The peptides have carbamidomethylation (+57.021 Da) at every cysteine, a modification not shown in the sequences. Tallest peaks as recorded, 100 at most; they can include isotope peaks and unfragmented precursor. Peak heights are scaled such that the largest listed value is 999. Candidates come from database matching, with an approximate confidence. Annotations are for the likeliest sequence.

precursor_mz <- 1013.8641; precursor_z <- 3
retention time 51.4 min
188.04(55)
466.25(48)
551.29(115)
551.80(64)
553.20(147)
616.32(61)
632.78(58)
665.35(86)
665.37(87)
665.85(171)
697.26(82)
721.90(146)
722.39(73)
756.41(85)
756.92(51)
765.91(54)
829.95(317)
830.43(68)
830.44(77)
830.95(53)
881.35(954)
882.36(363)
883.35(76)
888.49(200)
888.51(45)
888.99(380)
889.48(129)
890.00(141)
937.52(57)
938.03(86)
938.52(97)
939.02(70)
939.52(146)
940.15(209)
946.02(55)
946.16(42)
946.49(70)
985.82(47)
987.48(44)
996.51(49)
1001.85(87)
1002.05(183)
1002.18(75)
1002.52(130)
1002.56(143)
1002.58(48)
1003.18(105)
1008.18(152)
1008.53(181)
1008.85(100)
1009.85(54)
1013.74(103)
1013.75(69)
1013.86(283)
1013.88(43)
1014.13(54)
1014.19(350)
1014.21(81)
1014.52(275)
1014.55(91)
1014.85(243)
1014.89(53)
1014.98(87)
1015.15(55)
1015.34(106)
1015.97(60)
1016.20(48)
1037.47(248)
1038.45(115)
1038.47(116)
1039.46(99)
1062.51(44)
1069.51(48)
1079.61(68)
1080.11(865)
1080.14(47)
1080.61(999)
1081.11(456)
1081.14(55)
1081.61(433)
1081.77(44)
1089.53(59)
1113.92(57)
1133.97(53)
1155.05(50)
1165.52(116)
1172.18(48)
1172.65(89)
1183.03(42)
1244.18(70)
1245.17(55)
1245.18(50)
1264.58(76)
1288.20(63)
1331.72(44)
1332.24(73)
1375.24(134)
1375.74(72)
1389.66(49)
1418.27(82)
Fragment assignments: 466.25 y4+ | 551.80 b9++ | 553.20 y5+ | 665.85 b11++ | 697.26 y7+ | 721.90 b12++ | 829.95 b22+++ or b14-H2O++ | 881.35 y9+ | 882.36 y9+ iso1 | 888.99 b15++ | 938.03 b16++ | 1002.05 b17++ | 1008.18 prec-H2O+++ | 1037.47 y10+ | 1038.45 y10+ iso1 | 1080.11 b18++ | 1165.52 y11+ | 1172.18 b20++ | 1244.18 b22++ | 1264.58 y12+ | 1418.27 b26++
Rank 1: LAFDSVK[+114.0429]QVQVISFVVQRPSGSSSSSW
Estimated confidence: 99%
PTMs: a diglycine remnant of ubiquitin on K7 | Theoretical neutral mass: 3038.5461 Da | Explained intensity: 35% | Cleavages seen: 11 of 26 | From protein: Ribulose bisphosphate carboxylase small subunit, chloroplastic (RBCS, P16881) | Position in protein: 960-986 | Peptide ends: one end was not made by the enzyme | Residues the ladder does not order: L1-V9, Q10-V11, S13-V15, P19-S20, G21-S22

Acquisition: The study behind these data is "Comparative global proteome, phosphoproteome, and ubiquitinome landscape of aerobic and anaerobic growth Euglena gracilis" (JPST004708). Source species: Euglena gracilis. Conditions of this sample: strain: NIES-48; material: cells; treatment: anaerobic (sealed, dark, no shaking, 2 days); medium: nitrogen-free modified Cramer-Myers medium pH 3.5; extract: K-epsilon-GG ubiquitin remnant peptide enrichment; method: timsTOF HT, 60 min gradient, DDA. The proteins were cleaved with trypsin. Fragment m/z values are accurate only to about 0.5.